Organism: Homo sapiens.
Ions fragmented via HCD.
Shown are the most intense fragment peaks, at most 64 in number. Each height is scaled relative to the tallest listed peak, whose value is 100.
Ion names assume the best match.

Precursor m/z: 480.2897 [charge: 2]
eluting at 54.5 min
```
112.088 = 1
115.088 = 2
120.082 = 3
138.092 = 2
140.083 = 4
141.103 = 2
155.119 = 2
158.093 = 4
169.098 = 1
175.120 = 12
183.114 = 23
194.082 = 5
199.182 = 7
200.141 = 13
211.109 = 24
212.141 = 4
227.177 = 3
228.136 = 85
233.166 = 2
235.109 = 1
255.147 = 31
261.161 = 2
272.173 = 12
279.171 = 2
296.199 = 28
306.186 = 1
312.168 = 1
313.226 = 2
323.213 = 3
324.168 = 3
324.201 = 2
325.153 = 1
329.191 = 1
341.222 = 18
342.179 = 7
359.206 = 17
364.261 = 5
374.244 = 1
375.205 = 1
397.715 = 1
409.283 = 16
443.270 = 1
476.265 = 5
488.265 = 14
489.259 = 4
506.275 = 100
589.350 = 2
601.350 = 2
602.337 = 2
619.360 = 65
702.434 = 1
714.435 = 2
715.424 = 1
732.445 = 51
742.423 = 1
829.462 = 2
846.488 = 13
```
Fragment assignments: 112.088 [imm R-NH3], 120.082 [imm F], 158.093 [y1-NH3], 175.120 [y1], 199.182 [int(LL-CO)], 200.141 [a2], 211.109 [b2-NH3], 227.177 [int(LL)], 228.136 [b2], 233.166 [int(LF-CO)], 235.109 [int(FS)], 255.147 [y2-NH3], 261.161 [int(LF)], 272.173 [y2], 313.226 [a3], 323.213 [b3-H2O], 341.222 [b3], 342.179 [y3-NH3], 359.206 [y3], 374.244 [int(LLF)], 488.265 [y4-H2O], 506.275 [y4], 601.350 [y5-H2O], 602.337 [y5-NH3], 619.360 [y5], 714.435 [y6-H2O], 715.424 [y6-NH3], 732.445 [y6], 829.462 [y7-NH3], 846.488 [y7]
Proposed peptide: LNLLFSPR
Confidence: 99%
Close rivals: nothing close
Mods: none
Theoretical neutral mass: 958.5600 Da
Stretches of unproven order: none